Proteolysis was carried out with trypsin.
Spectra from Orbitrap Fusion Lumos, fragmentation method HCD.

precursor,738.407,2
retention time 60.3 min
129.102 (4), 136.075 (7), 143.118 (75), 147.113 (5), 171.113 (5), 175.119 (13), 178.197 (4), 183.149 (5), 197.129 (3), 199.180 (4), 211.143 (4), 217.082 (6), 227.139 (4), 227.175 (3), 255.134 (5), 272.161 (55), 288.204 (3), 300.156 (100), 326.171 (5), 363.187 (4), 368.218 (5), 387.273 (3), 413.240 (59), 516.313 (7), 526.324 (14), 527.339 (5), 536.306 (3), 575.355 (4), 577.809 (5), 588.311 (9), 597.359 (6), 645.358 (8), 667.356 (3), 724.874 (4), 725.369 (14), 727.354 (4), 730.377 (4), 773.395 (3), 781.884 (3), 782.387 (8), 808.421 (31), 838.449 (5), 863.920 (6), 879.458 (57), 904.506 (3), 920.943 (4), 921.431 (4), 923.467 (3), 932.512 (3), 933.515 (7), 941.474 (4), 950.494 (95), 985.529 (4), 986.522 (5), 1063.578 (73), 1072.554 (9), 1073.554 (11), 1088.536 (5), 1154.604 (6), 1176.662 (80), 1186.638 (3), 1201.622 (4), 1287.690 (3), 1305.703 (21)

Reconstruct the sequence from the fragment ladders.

Neutral mass 1474.799 Da (precursor m/z 738.407, 2+).

From the C-terminus, the y series, with water plus one proton (19.018) as its origin:
y1 175.119: +156.101 = R
y2 288.204: +113.085 = L/I
y3 387.273: +99.069 = V
y4 516.313: +129.040 = E
y5 645.358: +129.045 = E
y6 808.421: +163.063 = Y
y7 879.458: +71.037 = A
y8 950.494: +71.036 = A
y9 1063.578: +113.084 = L/I
y10 1176.662: +113.084 = L/I
y11 1305.703: +129.041 = E
Last y -> MH+ (whole peptide): 170.10 = L/I with the terminal +57.02

From the N-terminus, the b series, with one proton (1.007) as its origin:
b1 171.113: +170.106 = L/I with the terminal +57.02
b2 300.156: +129.043 = E
b3 413.240: +113.084 = L/I
b4 526.324: +113.084 = L/I
b5 597.359: +71.035 = A

The assignment is [Carbamidomethyl]-LELLAAYEEVIR, and calculation gives its mass as 1474.803 Da. Telling L from I takes more than these masses.

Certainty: 85%
Fragment ions:
* 136.075 = immonium Y
* 143.118 = a1
* 171.113 = b1
* 175.119 = y1
* 199.180 = internal LL-CO
* 227.175 = internal LL
* 272.161 = a2
* 288.204 = y2
* 300.156 = b2
* 387.273 = y3
* 413.240 = b3
* 516.313 = y4
* 526.324 = b4
* 597.359 = b5
* 645.358 = y5
* 808.421 = y6
* 879.458 = y7
* 950.494 = y8
* 1063.578 = y9
* 1176.662 = y10
* 1287.690 = y11-H2O
* 1305.703 = y11